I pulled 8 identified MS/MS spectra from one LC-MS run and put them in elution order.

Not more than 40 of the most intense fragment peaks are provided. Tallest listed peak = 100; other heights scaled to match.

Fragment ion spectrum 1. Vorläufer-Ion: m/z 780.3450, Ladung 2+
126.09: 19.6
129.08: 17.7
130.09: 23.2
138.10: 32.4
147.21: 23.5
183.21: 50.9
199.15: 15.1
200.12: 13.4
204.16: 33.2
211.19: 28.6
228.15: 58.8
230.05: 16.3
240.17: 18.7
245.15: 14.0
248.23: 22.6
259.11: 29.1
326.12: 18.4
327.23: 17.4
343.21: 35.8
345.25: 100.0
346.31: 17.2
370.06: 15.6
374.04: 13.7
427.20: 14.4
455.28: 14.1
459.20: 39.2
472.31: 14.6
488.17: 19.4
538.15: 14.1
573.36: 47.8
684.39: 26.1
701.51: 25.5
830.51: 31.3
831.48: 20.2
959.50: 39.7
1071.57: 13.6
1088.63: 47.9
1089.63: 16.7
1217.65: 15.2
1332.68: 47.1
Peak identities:
- y1 +K, 147.21
- y2 +T, 248.23
- y3 +P, 345.25
- y4 +N, 459.20
- y5 +N, 573.36
- y6 +Q, 701.51
- y7 +E, 830.51
- y8 +E, 959.50
- y9 +E, 1088.63
- y10 +E, 1217.65
- y11 +D, 1332.68
- b2 +LN, 228.15
- b3 +D, 343.21
- b4 +E, 472.31
- y1-H2O, 129.08
- y1-NH3, 130.09
- y6-NH3, 684.39
- y9-NH3, 1071.57
- b2-NH3, 211.19
- b3-NH3, 326.12
- b4-NH3, 455.28
- y7 13C, 831.48
- y9 13C, 1089.63
Rank 1: LNDEEEEQNNPTK
ID confidence: very high, 99%
Molecular formula: C62H98N18O29
Monoisotopic mass: 1558.6747 Da
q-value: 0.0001
Protein: Cytosolic purine 5'-nucleotidase isoform X1 (LOC551770, A0A7M7SRS6)
Position in protein: 575-587

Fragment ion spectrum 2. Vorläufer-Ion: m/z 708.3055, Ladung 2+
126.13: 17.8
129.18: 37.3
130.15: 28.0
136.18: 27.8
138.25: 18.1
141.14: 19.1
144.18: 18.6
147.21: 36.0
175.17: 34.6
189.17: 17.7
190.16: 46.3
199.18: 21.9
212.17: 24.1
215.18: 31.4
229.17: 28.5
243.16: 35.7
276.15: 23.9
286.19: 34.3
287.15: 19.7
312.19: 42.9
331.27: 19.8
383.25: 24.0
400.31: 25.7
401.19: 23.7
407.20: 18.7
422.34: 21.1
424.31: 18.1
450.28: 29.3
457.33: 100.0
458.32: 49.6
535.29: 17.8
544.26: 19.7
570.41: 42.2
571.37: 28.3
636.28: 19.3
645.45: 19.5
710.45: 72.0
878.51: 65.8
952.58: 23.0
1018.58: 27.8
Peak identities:
- y1 +R, 175.17
- y4 +GPA, 400.31
- y5 +G, 457.33
- y6 +L, 570.41
- b1 +[Acetyl]-M[Oxidation], 190.16
- y2-NH3, 229.17
- y4-NH3, 383.25
Rank 1: [Acetyl]-M[Oxidation]M[Oxidation]QDEHLGGPAR
ID confidence: high, 90%
Molecular formula: C56H90N18O21S2
Monoisotopic mass: 1414.5969 Da
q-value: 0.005
Protein: Protein RER1 (410094, A0A7M7GVY3)
Position in protein: 1-12

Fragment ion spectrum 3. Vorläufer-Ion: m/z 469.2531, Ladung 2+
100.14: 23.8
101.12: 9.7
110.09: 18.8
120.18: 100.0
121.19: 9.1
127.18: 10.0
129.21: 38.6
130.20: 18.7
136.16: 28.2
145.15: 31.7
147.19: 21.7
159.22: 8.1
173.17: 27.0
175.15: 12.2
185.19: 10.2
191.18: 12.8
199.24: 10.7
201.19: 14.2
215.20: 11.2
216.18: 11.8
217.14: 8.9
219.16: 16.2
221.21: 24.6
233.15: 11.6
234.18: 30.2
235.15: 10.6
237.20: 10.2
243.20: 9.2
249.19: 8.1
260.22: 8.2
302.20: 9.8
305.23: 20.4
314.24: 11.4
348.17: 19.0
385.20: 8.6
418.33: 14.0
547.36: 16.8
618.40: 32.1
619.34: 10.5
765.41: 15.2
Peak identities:
- y1 +K, 147.19
- y2 +S, 234.18
- y3 +A, 305.23
- y4 +L, 418.33
- y5 +E, 547.36
- y6 +A, 618.40
- y7 +F, 765.41
- b2 +AT, 173.17
- y1-H2O, 129.21
- y2-H2O, 216.18
- b3-H2O, 302.20
- a2, 145.15
- Imm-F, 120.18
- y6 13C, 619.34
Rank 1: ATFAELASK
ID confidence: very high, 99%
Molecular formula: C42H68N10O14
Monoisotopic mass: 936.4916 Da
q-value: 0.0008
Protein: Peptidyl-prolyl cis-trans isomerase (LOC551817, A0A7M7TFX4)
Position in protein: 100-108

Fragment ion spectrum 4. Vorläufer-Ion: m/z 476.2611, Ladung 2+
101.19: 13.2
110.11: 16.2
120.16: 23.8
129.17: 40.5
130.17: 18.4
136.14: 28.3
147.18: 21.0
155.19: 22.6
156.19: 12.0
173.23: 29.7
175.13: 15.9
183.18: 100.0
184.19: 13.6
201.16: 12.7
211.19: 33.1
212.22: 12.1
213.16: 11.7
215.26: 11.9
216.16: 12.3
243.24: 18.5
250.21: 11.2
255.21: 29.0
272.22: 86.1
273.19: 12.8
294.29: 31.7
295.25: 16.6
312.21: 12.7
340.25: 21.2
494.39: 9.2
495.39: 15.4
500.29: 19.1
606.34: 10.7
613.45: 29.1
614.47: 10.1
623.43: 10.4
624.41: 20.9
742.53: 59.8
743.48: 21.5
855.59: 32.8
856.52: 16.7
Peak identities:
- y1 +K, 147.18
- y2 +F, 294.29
- y4 +TV, 494.39
- y5 +E, 623.43
- b2 +AG, 129.17
- b3 +S, 216.16
- y5-NH3, 606.34
- a2, 101.19
- Imm-F, 120.16
Rank 1: AGSLETVFK
ID confidence: very high, 99%
Molecular formula: C43H70N10O14
Monoisotopic mass: 950.5073 Da
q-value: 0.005
Protein: Lamin-C isoform X1 (LOC413222, A0A7M7IPV2)
Position in protein: 489-497

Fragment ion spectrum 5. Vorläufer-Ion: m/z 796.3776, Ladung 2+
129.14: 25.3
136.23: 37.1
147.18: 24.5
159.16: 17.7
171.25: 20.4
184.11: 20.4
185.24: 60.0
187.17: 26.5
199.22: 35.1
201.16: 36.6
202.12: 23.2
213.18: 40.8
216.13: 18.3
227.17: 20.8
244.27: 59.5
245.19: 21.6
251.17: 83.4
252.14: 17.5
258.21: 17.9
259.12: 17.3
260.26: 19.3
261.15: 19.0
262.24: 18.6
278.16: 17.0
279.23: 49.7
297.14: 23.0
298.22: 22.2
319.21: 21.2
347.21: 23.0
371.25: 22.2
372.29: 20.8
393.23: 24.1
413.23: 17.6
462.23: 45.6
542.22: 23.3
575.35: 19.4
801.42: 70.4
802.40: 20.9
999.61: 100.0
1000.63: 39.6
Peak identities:
- y1 +K, 147.18
- y2 +L, 260.26
- y7, 801.42
- y9 +PT, 999.61
- b2 +DY, 279.23
- b3 +N, 393.23
- y1-H2O, 129.14
- y3-H2O, 371.25
- b4-H2O, 462.23
- a2, 251.17
- y5 or b5-H2O, 575.35
- Imm-Y, 136.23
- y7 13C, 802.40
- y9 13C, 1000.63
Rank 1: DYNSLPTPEGEELK
ID confidence: very high, 99%
Molecular formula: C69H106N16O27
Monoisotopic mass: 1590.7413 Da
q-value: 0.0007
Protein: UTP--glucose-1-phosphate uridylyltransferase (412069, A0A7M7GWK7)
Position in protein: 94-107

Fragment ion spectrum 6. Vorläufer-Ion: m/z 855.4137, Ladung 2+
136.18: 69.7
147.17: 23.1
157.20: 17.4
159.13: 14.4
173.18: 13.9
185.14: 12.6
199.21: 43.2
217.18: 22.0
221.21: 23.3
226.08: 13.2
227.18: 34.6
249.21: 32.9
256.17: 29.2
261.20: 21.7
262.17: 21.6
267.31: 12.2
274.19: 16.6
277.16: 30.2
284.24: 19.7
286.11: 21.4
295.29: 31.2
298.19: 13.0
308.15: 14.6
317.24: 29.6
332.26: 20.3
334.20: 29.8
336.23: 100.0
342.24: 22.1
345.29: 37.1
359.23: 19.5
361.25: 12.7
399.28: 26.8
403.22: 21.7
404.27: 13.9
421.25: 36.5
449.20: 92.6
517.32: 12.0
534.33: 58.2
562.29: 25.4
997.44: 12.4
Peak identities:
- y2 +NK, 261.20
- y3 +A, 332.26
- b3 +SSV, 274.19
- b4 +F, 421.25
- b2-H2O, 157.20
- b3-H2O, 256.17
- b4-H2O, 403.22
- y1 or a2, 147.17
Rank 1: SSVFETEDSPVSLANK
ID confidence: high, 90%
Molecular formula: C73H116N18O29
Monoisotopic mass: 1708.8156 Da
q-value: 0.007
Protein: Zinc finger protein 808 (LOC100578888, A0A7M7GAK3)
Position in protein: 25-40

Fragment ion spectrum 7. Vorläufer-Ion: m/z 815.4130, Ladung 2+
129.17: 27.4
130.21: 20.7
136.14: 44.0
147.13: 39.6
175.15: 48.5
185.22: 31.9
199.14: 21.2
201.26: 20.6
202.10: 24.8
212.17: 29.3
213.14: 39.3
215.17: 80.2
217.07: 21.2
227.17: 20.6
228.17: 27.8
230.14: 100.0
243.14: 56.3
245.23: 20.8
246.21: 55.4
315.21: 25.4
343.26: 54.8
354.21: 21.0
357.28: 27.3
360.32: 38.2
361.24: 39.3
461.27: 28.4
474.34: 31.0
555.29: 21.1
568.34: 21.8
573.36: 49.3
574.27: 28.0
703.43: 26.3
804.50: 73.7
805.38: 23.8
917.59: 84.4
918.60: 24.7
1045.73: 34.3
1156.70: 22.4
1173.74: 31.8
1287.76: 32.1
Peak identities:
- y1 +R, 175.15
- y2 +A, 246.21
- y3 +N, 360.32
- y4 +T, 461.27
- y6 +EI, 703.43
- y7 +T, 804.50
- y8 +L, 917.59
- y9 +Q, 1045.73
- y10 +Q, 1173.74
- y11 +N, 1287.76
- b2 +DN, 230.14
- b3 +L, 343.26
- y2-H2O, 228.17
- y10-NH3, 1156.70
- b2-H2O, 212.17
- b2-NH3, 213.14
- b5-NH3, 568.34
- a2, 202.10
- a3, 315.21
- y7 13C, 805.38
- y8 13C, 918.60
Rank 1: DNLNQQLTEITNAR
ID confidence: very high, 99%
Molecular formula: C66H112N22O26
Monoisotopic mass: 1628.8118 Da
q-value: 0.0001
Protein: Enhancer of mRNA-decapping protein 4 (413099, A0A7M7TFF5)
Position in protein: 903-916

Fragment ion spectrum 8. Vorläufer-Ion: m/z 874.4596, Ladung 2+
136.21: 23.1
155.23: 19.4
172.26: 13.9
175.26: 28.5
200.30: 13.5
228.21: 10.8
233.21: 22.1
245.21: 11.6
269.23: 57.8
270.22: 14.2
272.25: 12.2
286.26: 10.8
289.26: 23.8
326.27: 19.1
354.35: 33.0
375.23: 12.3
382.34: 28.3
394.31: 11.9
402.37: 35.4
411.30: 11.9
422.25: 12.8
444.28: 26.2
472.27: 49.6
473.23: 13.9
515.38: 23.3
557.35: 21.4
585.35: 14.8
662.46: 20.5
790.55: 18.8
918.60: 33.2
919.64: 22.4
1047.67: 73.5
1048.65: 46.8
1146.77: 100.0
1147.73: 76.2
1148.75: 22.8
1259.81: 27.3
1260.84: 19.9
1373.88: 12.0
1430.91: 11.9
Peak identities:
- y1 +R, 175.26
- y2 +N, 289.26
- y3 +L, 402.37
- y4 +I, 515.38
- y5 +F, 662.46
- y6 +Q, 790.55
- y7 +Q, 918.60
- y8 +E, 1047.67
- y9 +V, 1146.77
- y10 +I, 1259.81
- y11 +N, 1373.88
- y12 +G, 1430.91
- b4, 375.23
- y2-NH3, 272.25
- b5-NH3, 472.27
- b6-NH3, 585.35
- b5-NH3 13C, 473.23
- y7 13C, 919.64
- y8 13C, 1048.65
- y9 13C, 1147.73
- y10 13C, 1260.84
Rank 1: YGPGNIVEQQFILNR
ID confidence: very high, 99%
Molecular formula: C79H122N22O23
Monoisotopic mass: 1746.9053 Da
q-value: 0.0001
Protein: Very long-chain specific acyl-CoA dehydrogenase, mitochondrial (LOC412025, A0A7M7GP99)
Position in protein: 533-547

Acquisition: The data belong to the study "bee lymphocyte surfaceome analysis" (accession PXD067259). Origin (species): Apis mellifera. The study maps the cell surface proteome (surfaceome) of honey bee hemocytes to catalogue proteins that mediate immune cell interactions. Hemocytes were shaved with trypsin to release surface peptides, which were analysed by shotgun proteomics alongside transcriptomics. The protein sample was treated with trypsin for digestion. Instrument: Orbitrap Exploris 240 (fragmentation by HCD). Fragment m/z values are accurate only to about 0.5.